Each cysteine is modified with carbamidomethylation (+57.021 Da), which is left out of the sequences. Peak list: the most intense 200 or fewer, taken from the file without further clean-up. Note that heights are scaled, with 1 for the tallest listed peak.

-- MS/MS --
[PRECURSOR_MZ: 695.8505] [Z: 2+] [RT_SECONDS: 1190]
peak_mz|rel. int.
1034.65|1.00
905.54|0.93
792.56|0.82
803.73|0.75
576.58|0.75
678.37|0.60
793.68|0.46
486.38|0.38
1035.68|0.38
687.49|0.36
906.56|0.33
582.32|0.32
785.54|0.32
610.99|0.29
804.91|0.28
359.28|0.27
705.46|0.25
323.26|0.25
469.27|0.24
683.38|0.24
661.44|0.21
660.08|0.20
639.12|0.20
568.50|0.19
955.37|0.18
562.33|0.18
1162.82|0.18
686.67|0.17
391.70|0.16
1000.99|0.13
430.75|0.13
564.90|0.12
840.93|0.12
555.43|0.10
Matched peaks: y5 at 576.58; y6 at 705.46; y7 at 792.56; y8 at 905.54; y9 at 1034.65; y10 at 1162.82; y11 2+ at 639.12; b4 at 486.38; b4-NH3 at 469.27; y7 M+1 at 793.68; y8 M+1 at 906.56; y9 M+1 at 1035.68
First choice: NNKELSESNTVR (prob. 0.99)
Formula: C55H95N19O23 | Precursor error: +1.2 ppm | Intensity explained: 52% | Backbone bonds with an ion: 7 of 11 | From protein: Titin (Ttn, A2ASS6) | Residues: 4662-4673 | Species: Mus musculus | Neutral mass: 1389.686 Da | Residues whose order the peaks leave open: S8-R12

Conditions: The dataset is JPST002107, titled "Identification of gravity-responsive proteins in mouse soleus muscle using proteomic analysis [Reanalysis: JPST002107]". The sample originates from Mus musculus. Proteins were subjected to digestion with trypsin. Fragmentation: CID; instrument: LTQ Orbitrap Elite. Fragment m/z values are accurate only to about 0.5.